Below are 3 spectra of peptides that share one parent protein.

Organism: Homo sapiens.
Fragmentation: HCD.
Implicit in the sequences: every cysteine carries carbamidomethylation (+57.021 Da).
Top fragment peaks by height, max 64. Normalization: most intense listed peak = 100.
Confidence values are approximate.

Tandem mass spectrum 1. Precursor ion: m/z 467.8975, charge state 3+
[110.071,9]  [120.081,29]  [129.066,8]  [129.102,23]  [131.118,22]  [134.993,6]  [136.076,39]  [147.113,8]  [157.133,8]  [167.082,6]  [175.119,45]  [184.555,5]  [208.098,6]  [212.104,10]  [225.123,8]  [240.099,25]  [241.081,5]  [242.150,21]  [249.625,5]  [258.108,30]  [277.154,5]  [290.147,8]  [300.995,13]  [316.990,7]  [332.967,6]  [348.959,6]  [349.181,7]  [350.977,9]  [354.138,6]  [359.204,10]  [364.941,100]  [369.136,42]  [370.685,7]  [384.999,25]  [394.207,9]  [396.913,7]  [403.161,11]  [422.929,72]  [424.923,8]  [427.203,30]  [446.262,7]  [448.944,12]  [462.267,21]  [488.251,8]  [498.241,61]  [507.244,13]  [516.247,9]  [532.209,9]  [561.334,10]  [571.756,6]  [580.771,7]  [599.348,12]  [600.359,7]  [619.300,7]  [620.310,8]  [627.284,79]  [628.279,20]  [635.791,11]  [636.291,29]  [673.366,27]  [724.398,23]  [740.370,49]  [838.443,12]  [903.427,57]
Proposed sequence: LQEQYLEAHDR [0.99]
Matched peaks:
[110.071,9](immonium H)  [120.081,29](none)  [129.066,8](none)  [129.102,23](none)  [131.118,22](none)  [134.993,6](none)  [136.076,39](immonium Y)  [147.113,8](none)  [157.133,8](none)  [167.082,6](none)  [175.119,45](y1)  [184.555,5](none)  [208.098,6](none)  [212.104,10](none)  [225.123,8](b2-NH3)  [240.099,25](internal-QE-H2O)  [241.081,5](none)  [242.150,21](b2)  [249.625,5](y4²⁺)  [258.108,30](internal-QE)  [277.154,5](internal-YL)  [290.147,8](y2)  [300.995,13](none)  [316.990,7](none)  [332.967,6](none)  [348.959,6](none)  [349.181,7](none)  [350.977,9](none)  [354.138,6](none)  [359.204,10](none)  [364.941,100](none)  [369.136,42](none)  [370.685,7](y6²⁺)  [384.999,25](none)  [394.207,9](none)  [396.913,7](none)  [403.161,11](none)  [422.929,72](none)  [424.923,8](none)  [427.203,30](y3)  [446.262,7](none)  [448.944,12](none)  [462.267,21](none)  [488.251,8](none)  [498.241,61](y4)  [507.244,13](y8-H2O²⁺)  [516.247,9](y8²⁺)  [532.209,9](none)  [561.334,10](none)  [571.756,6](y9-H2O²⁺)  [580.771,7](y9²⁺)  [599.348,12](none)  [600.359,7](none)  [619.300,7](none)  [620.310,8](none)  [627.284,79](y5)  [628.279,20](none)  [635.791,11](y10-H2O²⁺)  [636.291,29](y10-NH3²⁺)  [673.366,27](none)  [724.398,23](none)  [740.370,49](y6)  [838.443,12](none)  [903.427,57](y7)

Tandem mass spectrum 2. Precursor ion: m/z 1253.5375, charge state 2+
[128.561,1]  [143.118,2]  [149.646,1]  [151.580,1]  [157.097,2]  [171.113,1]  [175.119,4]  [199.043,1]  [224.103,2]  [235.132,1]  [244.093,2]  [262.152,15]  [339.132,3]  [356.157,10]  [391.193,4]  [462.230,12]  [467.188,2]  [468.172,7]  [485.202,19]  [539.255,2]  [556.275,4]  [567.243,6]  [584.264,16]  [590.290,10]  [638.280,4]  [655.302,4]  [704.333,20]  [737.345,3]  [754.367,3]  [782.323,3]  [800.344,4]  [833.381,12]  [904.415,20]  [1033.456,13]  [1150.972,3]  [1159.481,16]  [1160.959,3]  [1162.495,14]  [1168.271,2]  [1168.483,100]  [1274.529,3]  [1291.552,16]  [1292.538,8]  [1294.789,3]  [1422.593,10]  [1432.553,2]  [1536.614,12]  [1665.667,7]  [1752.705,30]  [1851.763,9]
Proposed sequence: AVPSGNEVSENMEEEAENQAESR [0.99]
Matched peaks:
[128.561,1](none)  [143.118,2](a2)  [149.646,1](none)  [151.580,1](none)  [157.097,2](none)  [171.113,1](b2)  [175.119,4](y1)  [199.043,1](none)  [224.103,2](none)  [235.132,1](none)  [244.093,2](internal-NE)  [262.152,15](y2)  [339.132,3](none)  [356.157,10](internal-PSGN)  [391.193,4](y3)  [462.230,12](y4)  [467.188,2](none)  [468.172,7](none)  [485.202,19](internal-PSGNE)  [539.255,2](none)  [556.275,4](none)  [567.243,6](none)  [584.264,16](internal-PSGNEV)  [590.290,10](y5)  [638.280,4](b7-NH3)  [655.302,4](b7)  [704.333,20](y6)  [737.345,3](b8-NH3)  [754.367,3](b8)  [782.323,3](none)  [800.344,4](none)  [833.381,12](y7)  [904.415,20](y8)  [1033.456,13](y9)  [1150.972,3](none)  [1159.481,16](y21-H2O²⁺)  [1160.959,3](none)  [1162.495,14](y10)  [1168.271,2](none)  [1168.483,100](y21²⁺)  [1274.529,3](y11-NH3)  [1291.552,16](y11)  [1292.538,8](none)  [1294.789,3](none)  [1422.593,10](y12)  [1432.553,2](none)  [1536.614,12](y13)  [1665.667,7](y14)  [1752.705,30](y15)  [1851.763,9](y16)

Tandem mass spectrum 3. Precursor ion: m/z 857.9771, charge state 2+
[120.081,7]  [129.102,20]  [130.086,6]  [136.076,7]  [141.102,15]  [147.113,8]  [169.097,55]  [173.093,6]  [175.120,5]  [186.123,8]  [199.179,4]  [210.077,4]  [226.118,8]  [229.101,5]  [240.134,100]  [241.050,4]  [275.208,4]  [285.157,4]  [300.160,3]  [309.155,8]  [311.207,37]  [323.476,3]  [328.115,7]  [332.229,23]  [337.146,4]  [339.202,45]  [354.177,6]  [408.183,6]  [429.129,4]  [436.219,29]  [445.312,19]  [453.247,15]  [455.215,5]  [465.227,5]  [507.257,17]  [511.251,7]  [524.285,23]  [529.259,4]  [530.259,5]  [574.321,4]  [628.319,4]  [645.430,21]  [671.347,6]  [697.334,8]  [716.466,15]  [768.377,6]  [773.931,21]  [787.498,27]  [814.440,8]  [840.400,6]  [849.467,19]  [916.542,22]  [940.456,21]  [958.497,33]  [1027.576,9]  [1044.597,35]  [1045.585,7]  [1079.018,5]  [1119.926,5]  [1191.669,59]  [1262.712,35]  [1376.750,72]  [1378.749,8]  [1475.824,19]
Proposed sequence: PAAVNAFQEAASLLGKK [0.99]
Matched peaks:
[120.081,7](immonium F)  [129.102,20](y1-H2O)  [130.086,6](y1-NH3)  [136.076,7](none)  [141.102,15](a2)  [147.113,8](y1)  [169.097,55](b2)  [173.093,6](none)  [175.120,5](none)  [186.123,8](internal-GK)  [199.179,4](none)  [210.077,4](none)  [226.118,8](none)  [229.101,5](none)  [240.134,100](b3)  [241.050,4](none)  [275.208,4](y2)  [285.157,4](internal-AVN)  [300.160,3](none)  [309.155,8](none)  [311.207,37](a4)  [323.476,3](none)  [328.115,7](none)  [332.229,23](y3)  [337.146,4](none)  [339.202,45](b4)  [354.177,6](none)  [408.183,6](none)  [429.129,4](none)  [436.219,29](b5-NH3)  [445.312,19](y4)  [453.247,15](b5)  [455.215,5](none)  [465.227,5](none)  [507.257,17](b6-NH3)  [511.251,7](none)  [524.285,23](b6)  [529.259,4](none)  [530.259,5](none)  [574.321,4](none)  [628.319,4](none)  [645.430,21](y6)  [671.347,6](b7)  [697.334,8](none)  [716.466,15](y7)  [768.377,6](none)  [773.931,21](y15²⁺)  [787.498,27](y8)  [814.440,8](none)  [840.400,6](none)  [849.467,19](p-NH3²⁺)  [916.542,22](y9)  [940.456,21](none)  [958.497,33](none)  [1027.576,9](y10-NH3)  [1044.597,35](y10)  [1045.585,7](none)  [1079.018,5](none)  [1119.926,5](none)  [1191.669,59](y11)  [1262.712,35](y12)  [1376.750,72](y13)  [1378.749,8](none)  [1475.824,19](y14)

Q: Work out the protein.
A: Nuclear autoantigenic sperm protein (NASP, P49321).

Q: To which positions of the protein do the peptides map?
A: PAAVNAFQEAASLLGKK (60-76), LQEQYLEAHDR (571-581), AVPSGNEVSENMEEEAENQAESR (748-770).

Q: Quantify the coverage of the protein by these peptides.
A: 51 of 788 residues covered (6%).